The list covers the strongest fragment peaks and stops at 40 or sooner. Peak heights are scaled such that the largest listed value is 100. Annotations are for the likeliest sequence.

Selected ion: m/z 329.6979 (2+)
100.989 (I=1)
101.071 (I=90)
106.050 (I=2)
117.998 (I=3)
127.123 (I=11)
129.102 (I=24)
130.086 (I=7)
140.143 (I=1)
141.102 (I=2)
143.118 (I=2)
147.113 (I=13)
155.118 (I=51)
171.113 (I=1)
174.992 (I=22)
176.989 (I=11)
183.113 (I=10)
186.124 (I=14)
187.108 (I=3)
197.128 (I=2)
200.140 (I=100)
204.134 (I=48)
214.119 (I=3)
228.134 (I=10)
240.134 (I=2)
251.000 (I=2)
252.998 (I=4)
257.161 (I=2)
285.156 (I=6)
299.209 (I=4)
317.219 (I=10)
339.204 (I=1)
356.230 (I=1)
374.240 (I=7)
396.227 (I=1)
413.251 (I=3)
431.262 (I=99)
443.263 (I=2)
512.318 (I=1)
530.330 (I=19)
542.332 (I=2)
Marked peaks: 101.071 is a1, 129.102 is y1-H2O, 130.086 is y1-NH3, 143.118 is internal GL-CO, 147.113 is y1, 171.113 is internal GL, 186.124 is y2-H2O, 187.108 is y2-NH3, 200.140 is a2, 204.134 is y2, 214.119 is internal VGG, 228.134 is b2, 257.161 is a3, 285.156 is b3, 299.209 is y3-H2O, 317.219 is y3, 356.230 is y4-H2O, 374.240 is y4, 431.262 is y5, 530.330 is y6
Match: (+57.02)-AVGGLGK (confidence 0.90)
Formula: C28H51N9O9 | Matched intensity: 78% | Backbone bonds with an ion: 6 of 6 | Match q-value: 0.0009 | Protein's organism: Homo sapiens | Measured neutral mass: 657.381 Da | Residues whose order the peaks leave open: none

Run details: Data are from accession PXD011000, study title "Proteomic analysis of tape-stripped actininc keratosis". Sample from Homo sapiens. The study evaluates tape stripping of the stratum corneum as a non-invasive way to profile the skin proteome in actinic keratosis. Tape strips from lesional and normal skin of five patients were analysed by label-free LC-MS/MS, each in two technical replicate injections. Enzyme used for proteolysis: trypsin. Data were collected with HCD fragmentation on Q Exactive.